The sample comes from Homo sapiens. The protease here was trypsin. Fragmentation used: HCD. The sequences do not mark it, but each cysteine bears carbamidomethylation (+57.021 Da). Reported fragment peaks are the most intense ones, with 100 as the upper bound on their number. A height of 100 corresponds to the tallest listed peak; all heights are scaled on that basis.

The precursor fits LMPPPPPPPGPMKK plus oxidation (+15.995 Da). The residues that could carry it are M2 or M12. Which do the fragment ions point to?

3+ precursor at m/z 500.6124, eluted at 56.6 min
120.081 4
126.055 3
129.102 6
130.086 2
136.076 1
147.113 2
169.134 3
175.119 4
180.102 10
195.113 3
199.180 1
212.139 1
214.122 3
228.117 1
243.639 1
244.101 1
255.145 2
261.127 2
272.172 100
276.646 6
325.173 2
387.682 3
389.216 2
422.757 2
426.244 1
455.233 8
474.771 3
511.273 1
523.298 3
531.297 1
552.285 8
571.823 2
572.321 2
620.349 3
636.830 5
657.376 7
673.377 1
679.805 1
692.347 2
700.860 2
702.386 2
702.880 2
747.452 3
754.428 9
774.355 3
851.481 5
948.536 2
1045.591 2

The evidence from b4 at 455.233, b5 at 552.285 and y7 at 754.428 fits M2 and not M12. It is on M2, making the peptide LM[+15.9949]PPPPPPPGPMKK.

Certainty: confident
Peak identities:
y7: 754.428
b4: 455.233
b5: 552.285
y6: 657.376
y1-H2O: 129.102
y8: 851.481
y10++: 523.298
y3-NH3++: 195.113
y12++: 620.349
y9++: 474.771
y11++ M+1: 572.321
b2: 261.127
int PPPP: 389.216
y11++: 571.823
y9: 948.536
y1: 147.113
y10: 1045.591
y1-NH3: 130.086
y4-NH3++: 243.639
y8++: 426.244
int PGPMK: 511.273